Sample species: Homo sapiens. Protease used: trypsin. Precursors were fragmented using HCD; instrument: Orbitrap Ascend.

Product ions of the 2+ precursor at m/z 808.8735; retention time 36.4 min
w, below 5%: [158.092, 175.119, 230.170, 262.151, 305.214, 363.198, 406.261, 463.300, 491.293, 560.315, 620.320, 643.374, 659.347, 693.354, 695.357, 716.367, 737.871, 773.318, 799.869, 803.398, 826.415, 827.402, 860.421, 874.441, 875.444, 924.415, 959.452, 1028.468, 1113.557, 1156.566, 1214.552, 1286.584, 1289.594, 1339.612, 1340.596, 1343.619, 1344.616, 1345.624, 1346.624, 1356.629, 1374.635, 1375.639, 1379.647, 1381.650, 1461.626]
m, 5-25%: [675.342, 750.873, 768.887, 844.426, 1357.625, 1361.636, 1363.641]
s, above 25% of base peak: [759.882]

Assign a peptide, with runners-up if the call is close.
[+304.2071]-WS[+79.9663]DQGPAQTSR
Assignment confidence: 0.99

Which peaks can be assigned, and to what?
* 158.092 = y1-17
* 175.119 = y1
* 262.151 = y2
* 305.214 = whole tag
* 363.198 = y3
* 463.300 = a1
* 491.293 = b1
* 560.315 = b2-98
* 659.347 = y6
* 675.342 = b3-98
* 716.367 = y7
* 759.882 = p-98(2+)
* 773.318 = b3
* 799.869 = p-18(2+)
* 803.398 = b4-98
* 826.415 = y8-18
* 827.402 = y8-17
* 844.426 = y8
* 860.421 = b5-98
* 959.452 = y9
* 1028.468 = y10-98
* 1156.566 = b8-98

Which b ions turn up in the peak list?
b1 and b3.

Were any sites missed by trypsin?
Missed cleavages: none.

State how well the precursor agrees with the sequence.
The computed m/z is 808.8731; the error is therefore +0.5 ppm.

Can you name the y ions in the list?
y1, y2, y3, y6, y7, y8 and y9.